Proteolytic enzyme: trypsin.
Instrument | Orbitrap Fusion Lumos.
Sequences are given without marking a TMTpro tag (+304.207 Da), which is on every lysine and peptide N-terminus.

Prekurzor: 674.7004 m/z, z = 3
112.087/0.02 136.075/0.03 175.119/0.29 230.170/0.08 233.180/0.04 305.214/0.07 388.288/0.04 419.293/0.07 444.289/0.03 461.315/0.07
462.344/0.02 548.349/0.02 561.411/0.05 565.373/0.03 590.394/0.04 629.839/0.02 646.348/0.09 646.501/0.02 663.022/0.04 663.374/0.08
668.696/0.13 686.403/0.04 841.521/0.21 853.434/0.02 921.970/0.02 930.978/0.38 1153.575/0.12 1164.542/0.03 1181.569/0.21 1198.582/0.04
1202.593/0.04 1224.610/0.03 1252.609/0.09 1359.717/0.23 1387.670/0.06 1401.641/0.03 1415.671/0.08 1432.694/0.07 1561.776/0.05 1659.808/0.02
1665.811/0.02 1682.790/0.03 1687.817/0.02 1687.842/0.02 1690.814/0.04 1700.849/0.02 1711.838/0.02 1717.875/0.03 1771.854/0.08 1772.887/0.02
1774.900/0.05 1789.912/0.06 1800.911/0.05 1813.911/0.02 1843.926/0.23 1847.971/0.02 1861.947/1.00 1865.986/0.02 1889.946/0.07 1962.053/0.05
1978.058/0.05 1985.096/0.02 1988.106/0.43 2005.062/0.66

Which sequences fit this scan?
RSDTGSSGEAYKR
Confidence: 0.99
Other contenders: none

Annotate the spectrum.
{"175.119": "y1", "1359.717": "y10", "841.521": "y4", "1181.569": "b9", "668.696": "p-18^3+", "1153.575": "a9", "646.348": "b3-17", "1252.609": "b10", "1415.671": "b11", "663.374": "b3", "461.315": "b1", "305.214": "tag ion", "1387.670": "a11", "1561.776": "y12", "590.394": "y2-17", "1164.542": "b9-17", "136.075": "immonium Y", "1224.610": "a10", "1847.971": "b12", "629.839": "y9^2+", "112.087": "immonium R-17", "548.349": "b2"}